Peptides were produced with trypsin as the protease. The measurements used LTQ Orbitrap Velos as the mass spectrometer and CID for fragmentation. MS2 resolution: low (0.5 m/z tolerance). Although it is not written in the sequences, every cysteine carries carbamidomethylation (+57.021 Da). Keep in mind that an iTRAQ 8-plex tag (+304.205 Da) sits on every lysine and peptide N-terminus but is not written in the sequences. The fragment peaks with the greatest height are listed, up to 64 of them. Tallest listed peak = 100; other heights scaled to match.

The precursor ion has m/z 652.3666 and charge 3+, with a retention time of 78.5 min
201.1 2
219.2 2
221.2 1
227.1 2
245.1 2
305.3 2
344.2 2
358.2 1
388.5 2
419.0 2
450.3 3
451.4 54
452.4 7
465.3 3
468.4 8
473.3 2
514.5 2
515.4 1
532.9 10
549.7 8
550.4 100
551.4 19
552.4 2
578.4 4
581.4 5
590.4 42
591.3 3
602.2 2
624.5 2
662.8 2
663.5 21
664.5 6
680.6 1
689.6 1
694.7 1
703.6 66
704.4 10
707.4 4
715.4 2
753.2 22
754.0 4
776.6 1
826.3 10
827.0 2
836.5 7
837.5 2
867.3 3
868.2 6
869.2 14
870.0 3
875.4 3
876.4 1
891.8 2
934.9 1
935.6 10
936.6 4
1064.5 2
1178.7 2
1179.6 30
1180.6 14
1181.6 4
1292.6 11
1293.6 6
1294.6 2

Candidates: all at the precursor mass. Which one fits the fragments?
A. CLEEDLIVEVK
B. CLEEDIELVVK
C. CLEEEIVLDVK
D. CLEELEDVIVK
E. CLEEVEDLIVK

It's E: CLEEVEDLIVK. Matches among the b and y ions: 10 for A, 10 for B, 8 for C, 10 for D and 16 for E.

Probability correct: 99%
Identified fragments:
451.4 y1 +K
550.4 y2 +V
663.5 y3 +I
465.3 b1 +C
578.4 b2 +L
707.4 b3 +E
836.5 b4 +E
935.6 b5 +V
468.4 b5^2
1064.5 b6 +E
532.9 b6^2
1179.6 b7 +D
590.4 b7^2
1292.6 b8 +L
703.6 b9^2 +I
753.2 b10^2 +V
581.4 b7-18^2
452.4 y1+i
551.4 y2+i
664.5 y3+i
837.5 b4+i
936.6 b5+i
1180.6 b7+i
1293.6 b8+i